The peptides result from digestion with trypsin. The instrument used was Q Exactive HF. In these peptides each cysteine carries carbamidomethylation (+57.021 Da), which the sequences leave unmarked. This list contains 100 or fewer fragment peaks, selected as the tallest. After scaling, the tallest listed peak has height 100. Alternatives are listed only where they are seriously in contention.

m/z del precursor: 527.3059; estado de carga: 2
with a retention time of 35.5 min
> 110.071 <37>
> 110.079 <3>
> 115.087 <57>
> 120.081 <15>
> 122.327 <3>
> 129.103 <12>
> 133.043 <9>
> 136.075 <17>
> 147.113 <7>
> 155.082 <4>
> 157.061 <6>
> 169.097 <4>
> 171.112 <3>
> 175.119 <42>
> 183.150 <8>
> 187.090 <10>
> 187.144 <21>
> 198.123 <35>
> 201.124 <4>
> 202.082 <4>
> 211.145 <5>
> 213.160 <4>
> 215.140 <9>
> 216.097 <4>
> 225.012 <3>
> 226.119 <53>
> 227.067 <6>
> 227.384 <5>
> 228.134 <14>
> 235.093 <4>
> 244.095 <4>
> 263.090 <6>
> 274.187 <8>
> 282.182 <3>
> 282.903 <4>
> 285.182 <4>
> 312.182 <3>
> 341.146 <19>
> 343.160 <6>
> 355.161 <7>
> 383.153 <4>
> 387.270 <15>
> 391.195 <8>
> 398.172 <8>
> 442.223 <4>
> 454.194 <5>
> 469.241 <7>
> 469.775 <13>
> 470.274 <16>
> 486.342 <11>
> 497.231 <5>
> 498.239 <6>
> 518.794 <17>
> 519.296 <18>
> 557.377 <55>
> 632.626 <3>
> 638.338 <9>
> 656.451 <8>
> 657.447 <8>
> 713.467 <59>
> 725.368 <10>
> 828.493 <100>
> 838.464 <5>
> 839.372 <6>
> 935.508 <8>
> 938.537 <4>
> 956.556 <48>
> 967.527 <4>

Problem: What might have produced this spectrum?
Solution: PQDGVAVLVR (high, 99%)

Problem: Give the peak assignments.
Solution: internal VA = 171.112, y1 = 175.119, a2 = 198.123, internal VL = 213.160, internal QD-CO = 216.097, b2 = 226.119, internal GVA = 228.134, internal QD = 244.095, y2 = 274.187, b3 = 341.146, internal DGVA = 343.160, y3 = 387.270, b4 = 398.172, a5 = 469.241, y9-H2O++ = 469.775, y9-NH3++ = 470.274, y4 = 486.342, b5 = 497.231, precursor-NH3++ = 518.794, precursor-NH3++ isotope = 519.296, y5 = 557.377, y6 = 656.451, y7 = 713.467, y8 = 828.493, y9-H2O = 938.537, y9 = 956.556

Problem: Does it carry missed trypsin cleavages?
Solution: None were missed.